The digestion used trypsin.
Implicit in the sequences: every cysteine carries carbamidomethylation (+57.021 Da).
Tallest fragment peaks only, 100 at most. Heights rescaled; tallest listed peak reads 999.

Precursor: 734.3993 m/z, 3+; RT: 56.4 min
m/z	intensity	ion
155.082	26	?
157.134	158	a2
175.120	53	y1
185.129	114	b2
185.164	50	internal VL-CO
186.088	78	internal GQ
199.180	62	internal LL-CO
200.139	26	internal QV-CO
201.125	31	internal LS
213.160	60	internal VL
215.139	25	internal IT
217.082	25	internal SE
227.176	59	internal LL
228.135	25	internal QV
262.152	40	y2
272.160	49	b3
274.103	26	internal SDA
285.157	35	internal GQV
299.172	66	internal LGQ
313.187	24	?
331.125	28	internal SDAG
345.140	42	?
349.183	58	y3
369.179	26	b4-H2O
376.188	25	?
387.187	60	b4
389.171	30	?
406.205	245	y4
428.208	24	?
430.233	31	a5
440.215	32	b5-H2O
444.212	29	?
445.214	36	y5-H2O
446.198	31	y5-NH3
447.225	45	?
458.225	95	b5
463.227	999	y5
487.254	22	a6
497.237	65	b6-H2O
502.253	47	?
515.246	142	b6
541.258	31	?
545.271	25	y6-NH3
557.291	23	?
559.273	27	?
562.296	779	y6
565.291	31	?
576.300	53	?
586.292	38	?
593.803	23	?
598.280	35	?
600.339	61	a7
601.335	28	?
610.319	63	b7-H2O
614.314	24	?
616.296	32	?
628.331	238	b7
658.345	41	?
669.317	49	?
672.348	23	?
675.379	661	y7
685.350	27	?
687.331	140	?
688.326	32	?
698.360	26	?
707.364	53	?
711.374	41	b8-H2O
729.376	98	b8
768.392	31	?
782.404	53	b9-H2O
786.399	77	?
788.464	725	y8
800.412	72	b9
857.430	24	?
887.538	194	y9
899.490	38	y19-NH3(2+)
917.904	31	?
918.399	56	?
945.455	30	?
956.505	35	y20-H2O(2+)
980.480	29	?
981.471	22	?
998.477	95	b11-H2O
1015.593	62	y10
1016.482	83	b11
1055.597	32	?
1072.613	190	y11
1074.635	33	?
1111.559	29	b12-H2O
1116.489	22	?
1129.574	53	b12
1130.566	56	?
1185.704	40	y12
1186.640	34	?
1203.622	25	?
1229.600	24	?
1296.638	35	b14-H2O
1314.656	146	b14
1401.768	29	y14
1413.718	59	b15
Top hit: ALSDAGITASELGQVLLVGGSSR
Confidence: 0.99
Also possible: none found
Elemental formula: C93H161N27O34
Error: +2.8 ppm
Explained intensity: 81%